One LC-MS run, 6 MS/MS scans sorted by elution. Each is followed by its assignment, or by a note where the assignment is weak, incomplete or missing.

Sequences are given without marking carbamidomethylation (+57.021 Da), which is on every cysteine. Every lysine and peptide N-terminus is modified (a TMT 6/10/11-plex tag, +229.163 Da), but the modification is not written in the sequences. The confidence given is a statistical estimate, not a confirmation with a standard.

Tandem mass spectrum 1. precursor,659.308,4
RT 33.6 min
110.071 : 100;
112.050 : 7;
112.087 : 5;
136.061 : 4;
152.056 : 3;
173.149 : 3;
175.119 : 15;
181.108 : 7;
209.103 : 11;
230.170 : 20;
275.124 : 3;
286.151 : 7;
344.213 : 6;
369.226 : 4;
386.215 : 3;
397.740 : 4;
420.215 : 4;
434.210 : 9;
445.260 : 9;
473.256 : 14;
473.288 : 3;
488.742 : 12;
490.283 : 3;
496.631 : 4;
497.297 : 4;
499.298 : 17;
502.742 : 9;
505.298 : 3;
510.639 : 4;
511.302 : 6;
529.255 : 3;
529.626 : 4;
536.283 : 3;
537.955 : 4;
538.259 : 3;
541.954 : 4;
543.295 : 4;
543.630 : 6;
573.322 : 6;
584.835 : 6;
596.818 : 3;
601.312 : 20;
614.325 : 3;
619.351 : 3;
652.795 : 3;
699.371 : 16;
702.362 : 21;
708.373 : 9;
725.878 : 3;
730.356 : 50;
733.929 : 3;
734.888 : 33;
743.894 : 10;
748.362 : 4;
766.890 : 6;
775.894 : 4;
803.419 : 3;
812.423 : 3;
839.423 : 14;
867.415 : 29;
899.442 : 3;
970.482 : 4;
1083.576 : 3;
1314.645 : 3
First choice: NEQEHHAGGDS[Phospho]QKDIM[Oxidation]QR (prob. 99%)
Modified residues: phosphorylation on S11 and oxidation on M16
Calculated monoisotopic mass: 2633.2059 Da
Bond coverage: 9 of 17
Measured neutral mass: 2633.203 Da
Stretches of unproven order: G8-D10, S11-Q17
Explained peaks:
110.071 : 100 Imm-H;
112.050 : 7 ?;
112.087 : 5 Imm-R-NH3;
136.061 : 4 ?;
152.056 : 3 ?;
173.149 : 3 ?;
175.119 : 15 y1+;
181.108 : 7 internal HA-CO;
209.103 : 11 internal HA;
230.170 : 20 whole tag;
275.124 : 3 internal HH;
286.151 : 7 y2-NH3+;
344.213 : 6 b1+;
369.226 : 4 ?;
386.215 : 3 y3-CH4SO+;
397.740 : 4 ?;
420.215 : 4 ?;
434.210 : 9 b5++;
445.260 : 9 a2+;
473.256 : 14 b2+;
473.288 : 3 internal KD;
488.742 : 12 ?;
490.283 : 3 ?;
496.631 : 4 ?;
497.297 : 4 ?;
499.298 : 17 y4-CH4SO+;
502.742 : 9 b6++;
505.298 : 3 ?;
510.639 : 4 ?;
511.302 : 6 ?;
529.255 : 3 b7-H2O++;
529.626 : 4 ?;
536.283 : 3 ?;
537.955 : 4 ?;
538.259 : 3 b7++;
541.954 : 4 ?;
543.295 : 4 ?;
543.630 : 6 ?;
573.322 : 6 a3+;
584.835 : 6 ?;
596.818 : 3 ?;
601.312 : 20 b3+;
614.325 : 3 y5-CH4SO+;
619.351 : 3 ?;
652.795 : 3 b10++;
699.371 : 16 ?;
702.362 : 21 a4+;
708.373 : 9 ?;
725.878 : 3 ?;
730.356 : 50 b4+;
733.929 : 3 ?;
734.888 : 33 ?;
743.894 : 10 ?;
748.362 : 4 ?;
766.890 : 6 y12-H3PO4++;
775.894 : 4 ?;
803.419 : 3 ?;
812.423 : 3 ?;
839.423 : 14 a5+;
867.415 : 29 b5+;
899.442 : 3 ?;
970.482 : 4 ?;
1083.576 : 3 ?;
1314.645 : 3 ?

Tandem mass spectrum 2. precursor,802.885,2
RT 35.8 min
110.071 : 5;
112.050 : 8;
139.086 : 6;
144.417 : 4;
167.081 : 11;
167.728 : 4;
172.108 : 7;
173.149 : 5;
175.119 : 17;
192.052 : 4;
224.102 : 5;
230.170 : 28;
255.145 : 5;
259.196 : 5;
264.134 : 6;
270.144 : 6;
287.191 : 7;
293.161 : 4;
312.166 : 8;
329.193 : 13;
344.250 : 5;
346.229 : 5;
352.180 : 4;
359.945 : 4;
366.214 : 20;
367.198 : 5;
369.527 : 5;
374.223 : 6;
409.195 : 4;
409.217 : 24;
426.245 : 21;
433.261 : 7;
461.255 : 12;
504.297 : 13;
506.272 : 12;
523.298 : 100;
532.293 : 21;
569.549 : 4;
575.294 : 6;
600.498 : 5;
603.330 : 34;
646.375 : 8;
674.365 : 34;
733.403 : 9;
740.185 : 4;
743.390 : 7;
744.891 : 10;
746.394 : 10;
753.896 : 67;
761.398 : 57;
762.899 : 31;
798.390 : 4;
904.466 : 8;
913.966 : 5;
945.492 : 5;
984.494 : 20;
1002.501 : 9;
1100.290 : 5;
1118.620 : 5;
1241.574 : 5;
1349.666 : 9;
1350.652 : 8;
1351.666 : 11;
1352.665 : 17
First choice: GSSAAASPGS[Phospho]PPPGR (prob. 99%)
Modified residues: phosphorylation on S10
Calculated monoisotopic mass: 1603.7558 Da
Bond coverage: 11 of 14
Measured neutral mass: 1603.755 Da
Stretches of unproven order: P8-S10, P13-G14
Explained peaks:
110.071 : 5 ?;
112.050 : 8 ?;
139.086 : 6 ?;
144.417 : 4 ?;
167.081 : 11 ?;
167.728 : 4 ?;
172.108 : 7 ?;
173.149 : 5 ?;
175.119 : 17 y1+;
192.052 : 4 ?;
224.102 : 5 ?;
230.170 : 28 whole tag;
255.145 : 5 ?;
259.196 : 5 a1+;
264.134 : 6 ?;
270.144 : 6 ?;
287.191 : 7 b1+;
293.161 : 4 ?;
312.166 : 8 y3-NH3+;
329.193 : 13 y3+;
344.250 : 5 ?;
346.229 : 5 a2+;
352.180 : 4 ?;
359.945 : 4 ?;
366.214 : 20 ?;
367.198 : 5 ?;
369.527 : 5 ?;
374.223 : 6 b2+;
409.195 : 4 ?;
409.217 : 24 y4-NH3+;
426.245 : 21 y4+;
433.261 : 7 a3+;
461.255 : 12 b3+;
504.297 : 13 a4+;
506.272 : 12 y5-NH3+;
523.298 : 100 y5+;
532.293 : 21 b4+;
569.549 : 4 ?;
575.294 : 6 ?;
600.498 : 5 ?;
603.330 : 34 b5+;
646.375 : 8 a6+;
674.365 : 34 b6+;
733.403 : 9 a7+;
740.185 : 4 ?;
743.390 : 7 b7-H2O+;
744.891 : 10 ?;
746.394 : 10 y8-H3PO4+;
753.896 : 67 precursor-H3PO4++;
761.398 : 57 b7+;
762.899 : 31 ?;
798.390 : 4 ?;
904.466 : 8 y10-H3PO4+;
913.966 : 5 ?;
945.492 : 5 ?;
984.494 : 20 b10-H3PO4+;
1002.501 : 9 ?;
1100.290 : 5 ?;
1118.620 : 5 ?;
1241.574 : 5 ?;
1349.666 : 9 ?;
1350.652 : 8 ?;
1351.666 : 11 ?;
1352.665 : 17 ?

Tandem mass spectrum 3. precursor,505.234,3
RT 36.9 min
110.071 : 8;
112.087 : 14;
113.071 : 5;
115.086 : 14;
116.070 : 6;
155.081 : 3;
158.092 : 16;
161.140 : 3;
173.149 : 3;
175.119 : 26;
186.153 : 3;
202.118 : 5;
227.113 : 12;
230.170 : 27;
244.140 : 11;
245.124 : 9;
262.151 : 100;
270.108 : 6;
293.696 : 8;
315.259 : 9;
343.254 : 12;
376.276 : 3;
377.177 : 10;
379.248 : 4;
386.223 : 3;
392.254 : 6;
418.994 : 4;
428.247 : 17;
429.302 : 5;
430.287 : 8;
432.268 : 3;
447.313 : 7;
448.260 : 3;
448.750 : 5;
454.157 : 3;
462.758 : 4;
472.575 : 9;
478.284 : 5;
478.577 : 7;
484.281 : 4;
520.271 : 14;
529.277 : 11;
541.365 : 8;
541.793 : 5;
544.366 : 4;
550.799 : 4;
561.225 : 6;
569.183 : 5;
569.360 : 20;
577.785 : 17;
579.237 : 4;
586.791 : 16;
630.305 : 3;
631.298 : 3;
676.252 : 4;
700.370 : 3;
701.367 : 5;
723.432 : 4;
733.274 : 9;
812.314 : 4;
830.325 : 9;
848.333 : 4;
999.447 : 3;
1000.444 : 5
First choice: ISRPGDS[Phospho]DDSR (prob. 99%)
Modified residues: phosphorylation on S7
Calculated monoisotopic mass: 1512.6773 Da
Bond coverage: 7 of 10
Measured neutral mass: 1512.680 Da
Stretches of unproven order: P4-D6, S7-D8
Explained peaks:
110.071 : 8 ?;
112.087 : 14 Imm-R-NH3;
113.071 : 5 ?;
115.086 : 14 ?;
116.070 : 6 ?;
155.081 : 3 internal PG;
158.092 : 16 y1-NH3+;
161.140 : 3 ?;
173.149 : 3 ?;
175.119 : 26 y1+;
186.153 : 3 ?;
202.118 : 5 ?;
227.113 : 12 ?;
230.170 : 27 whole tag;
244.140 : 11 y2-H2O+;
245.124 : 9 y2-NH3+;
262.151 : 100 y2+;
270.108 : 6 internal PGD;
293.696 : 8 b3++;
315.259 : 9 a1+;
343.254 : 12 b1+;
376.276 : 3 ?;
377.177 : 10 y3+;
379.248 : 4 ?;
386.223 : 3 ?;
392.254 : 6 ?;
418.994 : 4 ?;
428.247 : 17 b6++;
429.302 : 5 ?;
430.287 : 8 b2+;
432.268 : 3 ?;
447.313 : 7 ?;
448.260 : 3 ?;
448.750 : 5 ?;
454.157 : 3 ?;
462.758 : 4 b7-H3PO4++;
472.575 : 9 precursor-H3PO4+++;
478.284 : 5 ?;
478.577 : 7 ?;
484.281 : 4 ?;
520.271 : 14 b8-H3PO4++;
529.277 : 11 ?;
541.365 : 8 ?;
541.793 : 5 ?;
544.366 : 4 ?;
550.799 : 4 ?;
561.225 : 6 y5-H3PO4+;
569.183 : 5 ?;
569.360 : 20 b3-NH3+;
577.785 : 17 b9-H3PO4++;
579.237 : 4 ?;
586.791 : 16 ?;
630.305 : 3 ?;
631.298 : 3 ?;
676.252 : 4 y6-H3PO4+;
700.370 : 3 ?;
701.367 : 5 ?;
723.432 : 4 b5-NH3+;
733.274 : 9 y7-H3PO4+;
812.314 : 4 ?;
830.325 : 9 y8-H3PO4+;
848.333 : 4 ?;
999.447 : 3 ?;
1000.444 : 5 ?

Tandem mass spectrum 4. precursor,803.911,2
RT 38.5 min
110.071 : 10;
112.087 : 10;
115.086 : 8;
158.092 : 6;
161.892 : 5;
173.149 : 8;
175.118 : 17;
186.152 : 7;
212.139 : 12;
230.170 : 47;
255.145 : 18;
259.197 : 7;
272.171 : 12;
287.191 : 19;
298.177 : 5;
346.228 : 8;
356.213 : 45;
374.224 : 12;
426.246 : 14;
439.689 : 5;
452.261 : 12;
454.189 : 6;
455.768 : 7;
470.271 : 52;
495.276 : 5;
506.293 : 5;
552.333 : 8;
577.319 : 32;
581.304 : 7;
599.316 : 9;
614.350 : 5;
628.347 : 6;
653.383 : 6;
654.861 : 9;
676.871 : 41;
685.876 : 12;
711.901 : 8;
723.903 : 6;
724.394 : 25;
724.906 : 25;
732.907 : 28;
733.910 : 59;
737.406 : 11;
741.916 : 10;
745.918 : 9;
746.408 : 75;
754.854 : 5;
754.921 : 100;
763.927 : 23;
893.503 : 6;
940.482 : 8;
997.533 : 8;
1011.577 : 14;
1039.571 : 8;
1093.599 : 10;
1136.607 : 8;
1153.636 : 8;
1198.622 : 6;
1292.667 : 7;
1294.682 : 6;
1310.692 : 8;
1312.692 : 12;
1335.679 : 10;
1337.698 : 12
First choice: GS[Phospho]PVTTREPTPR (prob. 99%)
Modified residues: phosphorylation on S2
Calculated monoisotopic mass: 1605.8079 Da
Bond coverage: 6 of 11
Measured neutral mass: 1605.807 Da
Stretches of unproven order: P3-R7, P9-T10
Explained peaks:
110.071 : 10 ?;
112.087 : 10 Imm-R-NH3;
115.086 : 8 ?;
158.092 : 6 y1-NH3+;
161.892 : 5 ?;
173.149 : 8 ?;
175.118 : 17 y1+;
186.152 : 7 ?;
212.139 : 12 ?;
230.170 : 47 whole tag;
255.145 : 18 y2-NH3+;
259.197 : 7 a1+;
272.171 : 12 y2+;
287.191 : 19 b1+;
298.177 : 5 internal PVT;
346.228 : 8 ?;
356.213 : 45 b2-H3PO4+;
374.224 : 12 ?;
426.246 : 14 ?;
439.689 : 5 ?;
452.261 : 12 y4-H2O+;
454.189 : 6 b2+;
455.768 : 7 b7-H3PO4++;
470.271 : 52 y4+;
495.276 : 5 ?;
506.293 : 5 ?;
552.333 : 8 b4-H3PO4+;
577.319 : 32 y10++;
581.304 : 7 y5-H2O+;
599.316 : 9 y5+;
614.350 : 5 ?;
628.347 : 6 ?;
653.383 : 6 b5-H3PO4+;
654.861 : 9 ?;
676.871 : 41 ?;
685.876 : 12 ?;
711.901 : 8 ?;
723.903 : 6 ?;
724.394 : 25 ?;
724.906 : 25 ?;
732.907 : 28 ?;
733.910 : 59 ?;
737.406 : 11 y6-H2O+;
741.916 : 10 ?;
745.918 : 9 ?;
746.408 : 75 ?;
754.854 : 5 ?;
754.921 : 100 precursor-H3PO4++;
763.927 : 23 ?;
893.503 : 6 ?;
940.482 : 8 y8-NH3+;
997.533 : 8 ?;
1011.577 : 14 ?;
1039.571 : 8 b8-H3PO4+;
1093.599 : 10 ?;
1136.607 : 8 ?;
1153.636 : 8 y10+;
1198.622 : 6 ?;
1292.667 : 7 ?;
1294.682 : 6 ?;
1310.692 : 8 ?;
1312.692 : 12 ?;
1335.679 : 10 ?;
1337.698 : 12 ?

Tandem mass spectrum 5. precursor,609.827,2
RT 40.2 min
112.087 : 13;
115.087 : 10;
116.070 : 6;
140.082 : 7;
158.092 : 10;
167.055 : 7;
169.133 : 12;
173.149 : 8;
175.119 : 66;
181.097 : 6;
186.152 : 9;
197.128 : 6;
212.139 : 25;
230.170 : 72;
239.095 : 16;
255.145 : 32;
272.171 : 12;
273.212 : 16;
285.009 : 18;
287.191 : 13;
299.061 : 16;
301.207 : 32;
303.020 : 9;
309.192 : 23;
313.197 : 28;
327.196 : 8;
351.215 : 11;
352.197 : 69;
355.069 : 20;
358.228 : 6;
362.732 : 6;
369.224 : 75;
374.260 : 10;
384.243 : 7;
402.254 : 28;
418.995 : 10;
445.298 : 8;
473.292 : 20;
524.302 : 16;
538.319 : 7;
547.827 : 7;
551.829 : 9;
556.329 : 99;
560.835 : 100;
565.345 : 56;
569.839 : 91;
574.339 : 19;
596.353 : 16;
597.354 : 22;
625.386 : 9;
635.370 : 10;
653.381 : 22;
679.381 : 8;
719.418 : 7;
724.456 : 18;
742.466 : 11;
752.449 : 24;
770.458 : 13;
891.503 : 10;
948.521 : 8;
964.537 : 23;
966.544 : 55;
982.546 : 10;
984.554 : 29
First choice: ATAT[Phospho]PVPPR (prob. 99%)
Modified residues: phosphorylation on T4
Calculated monoisotopic mass: 1217.6372 Da
Bond coverage: 7 of 8
Measured neutral mass: 1217.639 Da
Stretches of unproven order: P5-V6
Explained peaks:
112.087 : 13 Imm-R-NH3;
115.087 : 10 ?;
116.070 : 6 ?;
140.082 : 7 ?;
158.092 : 10 y1-NH3+;
167.055 : 7 ?;
169.133 : 12 internal PV-CO;
173.149 : 8 ?;
175.119 : 66 y1+;
181.097 : 6 ?;
186.152 : 9 ?;
197.128 : 6 internal PV;
212.139 : 25 ?;
230.170 : 72 whole tag;
239.095 : 16 ?;
255.145 : 32 y2-NH3+;
272.171 : 12 y2+;
273.212 : 16 a1+;
285.009 : 18 ?;
287.191 : 13 ?;
299.061 : 16 ?;
301.207 : 32 b1+;
303.020 : 9 ?;
309.192 : 23 ?;
313.197 : 28 ?;
327.196 : 8 ?;
351.215 : 11 y3-H2O+;
352.197 : 69 y3-NH3+;
355.069 : 20 ?;
358.228 : 6 ?;
362.732 : 6 ?;
369.224 : 75 y3+;
374.260 : 10 a2+;
384.243 : 7 b2-H2O+;
402.254 : 28 b2+;
418.995 : 10 ?;
445.298 : 8 a3+;
473.292 : 20 b3+;
524.302 : 16 ?;
538.319 : 7 ?;
547.827 : 7 ?;
551.829 : 9 ?;
556.329 : 99 b4-H3PO4+;
560.835 : 100 precursor-H3PO4++;
565.345 : 56 y5+;
569.839 : 91 ?;
574.339 : 19 ?;
596.353 : 16 ?;
597.354 : 22 ?;
625.386 : 9 ?;
635.370 : 10 ?;
653.381 : 22 b5-H3PO4+;
679.381 : 8 ?;
719.418 : 7 y7-H3PO4+;
724.456 : 18 ?;
742.466 : 11 ?;
752.449 : 24 b6-H3PO4+;
770.458 : 13 ?;
891.503 : 10 ?;
948.521 : 8 ?;
964.537 : 23 ?;
966.544 : 55 ?;
982.546 : 10 ?;
984.554 : 29 ?

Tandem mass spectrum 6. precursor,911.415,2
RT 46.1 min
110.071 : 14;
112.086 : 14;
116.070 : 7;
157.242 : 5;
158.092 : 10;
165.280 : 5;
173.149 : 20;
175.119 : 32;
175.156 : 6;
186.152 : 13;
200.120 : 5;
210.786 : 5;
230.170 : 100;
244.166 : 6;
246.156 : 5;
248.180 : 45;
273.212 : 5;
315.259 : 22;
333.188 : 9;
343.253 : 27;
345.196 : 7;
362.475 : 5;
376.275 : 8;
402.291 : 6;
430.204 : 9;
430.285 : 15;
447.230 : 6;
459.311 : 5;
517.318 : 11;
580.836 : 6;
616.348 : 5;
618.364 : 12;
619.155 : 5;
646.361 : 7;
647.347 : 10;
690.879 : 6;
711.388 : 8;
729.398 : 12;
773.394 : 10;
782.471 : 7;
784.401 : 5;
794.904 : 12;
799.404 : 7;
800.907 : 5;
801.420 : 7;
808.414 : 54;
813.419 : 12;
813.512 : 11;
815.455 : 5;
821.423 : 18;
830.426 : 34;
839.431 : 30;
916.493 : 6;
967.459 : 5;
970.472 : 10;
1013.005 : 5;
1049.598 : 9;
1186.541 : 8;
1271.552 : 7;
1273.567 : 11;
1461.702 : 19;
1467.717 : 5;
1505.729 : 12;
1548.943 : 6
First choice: LSSEM[Oxidation]NTS[Phospho]TVNSAR (prob. 60%); alternatively LSSEM[Oxidation]NT[Phospho]STVNSAR (prob. 35%)
Localization is not certain.
Measured neutral mass: 1820.815 Da
Explained peaks (best match):
110.071 : 14 ?;
112.086 : 14 Imm-R-NH3;
116.070 : 7 ?;
157.242 : 5 ?;
158.092 : 10 y1-NH3+;
165.280 : 5 ?;
173.149 : 20 ?;
175.119 : 32 y1+;
175.156 : 6 ?;
186.152 : 13 ?;
200.120 : 5 ?;
210.786 : 5 ?;
230.170 : 100 whole tag;
244.166 : 6 ?;
246.156 : 5 y2+;
248.180 : 45 ?;
273.212 : 5 ?;
315.259 : 22 a1+;
333.188 : 9 y3+;
343.253 : 27 b1+;
345.196 : 7 ?;
362.475 : 5 ?;
376.275 : 8 ?;
402.291 : 6 a2+;
430.204 : 9 y4-NH3+;
430.285 : 15 b2+;
447.230 : 6 y4+;
459.311 : 5 ?;
517.318 : 11 b3+;
580.836 : 6 ?;
616.348 : 5 ?;
618.364 : 12 a4+;
619.155 : 5 ?;
646.361 : 7 b4+;
647.347 : 10 y6+;
690.879 : 6 ?;
711.388 : 8 ?;
729.398 : 12 b5-CH4SO+;
773.394 : 10 ?;
782.471 : 7 ?;
784.401 : 5 ?;
794.904 : 12 ?;
799.404 : 7 ?;
800.907 : 5 ?;
801.420 : 7 ?;
808.414 : 54 ?;
813.419 : 12 ?;
813.512 : 11 ?;
815.455 : 5 ?;
821.423 : 18 ?;
830.426 : 34 ?;
839.431 : 30 ?;
916.493 : 6 ?;
967.459 : 5 ?;
970.472 : 10 ?;
1013.005 : 5 ?;
1049.598 : 9 ?;
1186.541 : 8 ?;
1271.552 : 7 ?;
1273.567 : 11 ?;
1461.702 : 19 ?;
1467.717 : 5 ?;
1505.729 : 12 ?;
1548.943 : 6 ?

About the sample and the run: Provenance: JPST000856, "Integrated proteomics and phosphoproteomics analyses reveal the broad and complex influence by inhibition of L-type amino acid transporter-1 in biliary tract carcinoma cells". Sample: Homo sapiens. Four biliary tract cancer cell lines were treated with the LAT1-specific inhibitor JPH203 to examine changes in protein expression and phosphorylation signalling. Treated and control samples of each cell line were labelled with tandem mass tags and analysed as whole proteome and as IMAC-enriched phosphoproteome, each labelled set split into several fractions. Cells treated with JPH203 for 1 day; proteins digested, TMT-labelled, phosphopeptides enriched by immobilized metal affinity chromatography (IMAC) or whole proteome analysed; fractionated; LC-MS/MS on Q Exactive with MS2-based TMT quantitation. Sample conditions: strain: HuCCT1; material: biliary tract cancer cells; extract: IMAC phosphopeptide enrichment. Proteolysis was carried out with trypsin. Recorded on Q Exactive.